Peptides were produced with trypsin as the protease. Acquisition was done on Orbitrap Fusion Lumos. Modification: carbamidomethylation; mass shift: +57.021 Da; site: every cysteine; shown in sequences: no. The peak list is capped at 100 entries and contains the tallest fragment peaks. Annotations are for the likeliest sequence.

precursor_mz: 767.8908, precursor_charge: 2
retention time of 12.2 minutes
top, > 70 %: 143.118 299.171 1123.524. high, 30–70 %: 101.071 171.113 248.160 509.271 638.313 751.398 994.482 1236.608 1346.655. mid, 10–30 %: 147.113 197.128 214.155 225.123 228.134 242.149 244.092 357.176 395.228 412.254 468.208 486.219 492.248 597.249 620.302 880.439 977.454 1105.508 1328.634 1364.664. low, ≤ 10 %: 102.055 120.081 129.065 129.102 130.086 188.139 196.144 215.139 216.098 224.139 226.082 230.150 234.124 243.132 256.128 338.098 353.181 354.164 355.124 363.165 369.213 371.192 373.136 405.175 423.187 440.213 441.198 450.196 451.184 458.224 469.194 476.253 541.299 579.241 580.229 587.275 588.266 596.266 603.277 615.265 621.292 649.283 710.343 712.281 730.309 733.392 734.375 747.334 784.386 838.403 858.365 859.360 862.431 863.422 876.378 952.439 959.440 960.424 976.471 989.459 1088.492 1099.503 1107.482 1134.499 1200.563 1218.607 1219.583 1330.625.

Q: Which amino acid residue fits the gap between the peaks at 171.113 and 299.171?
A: Peak-to-peak difference 128.058; matches glutamine (Q), residue mass 128.059.

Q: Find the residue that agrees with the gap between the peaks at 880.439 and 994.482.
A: The residue matching the gap of 114.043 is asparagine (N), residue mass 114.043.

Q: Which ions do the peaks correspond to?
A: 147.113 y1 +K, 248.160 y2 +T, 395.228 y3 +F, 509.271 y4 +N, 638.313 y5 +E, 751.398 y6 +L, 880.439 y7 +E, 994.482 y8 +N, 1123.524 y9 +E, 1236.608 y10 +L, 1364.664 y11 +Q, 171.113 b2 +AV, 299.171 b3 +Q, 412.254 b4 +L, 541.299 b5 +E, 784.386 b7 +NE, 129.102 y1-H2O, 130.086 y1-NH3, 230.150 y2-H2O, 492.248 y4-NH3, 620.302 y5-H2O, 621.292 y5-NH3, 733.392 y6-H2O, 734.375 y6-NH3, 862.431 y7-H2O, 976.471 y8-H2O, 977.454 y8-NH3, 1105.508 y9-H2O, 1218.607 y10-H2O, 1219.583 y10-NH3, 1346.655 y11-H2O, 143.118 a2, 214.155 int. QL-CO, 215.139 int. LE-CO, 216.098 int. EN-CO, 225.123 int. LE-H2O, 226.082 int. EN-H2O, 228.134 int. VQ, 242.149 int. QL, 243.132 int. LE, 244.092 int. EN, 353.181 int. QLE-H2O, 355.124 int. ENE-H2O, 357.176 int. LEN, 363.165 int. NFT, 371.192 int. QLE, 373.136 int. ENE, 486.219 int. LENE, 101.071 Q immonium, 102.055 E immonium, 120.081 F immonium

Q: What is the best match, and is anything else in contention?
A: AVQLENELENFTK, 0.99

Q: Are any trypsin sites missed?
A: No missed cleavages.

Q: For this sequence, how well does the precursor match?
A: Since the calculated m/z is 767.8910, the error works out to -0.3 ppm.

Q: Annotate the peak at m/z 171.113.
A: The ion observed at m/z 171.113 is b2. It represents the first 2 residues (AV), charge 1+.

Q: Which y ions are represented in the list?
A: y1, y2, y3, y4, y5, y6, y7, y8, y9, y10 and y11.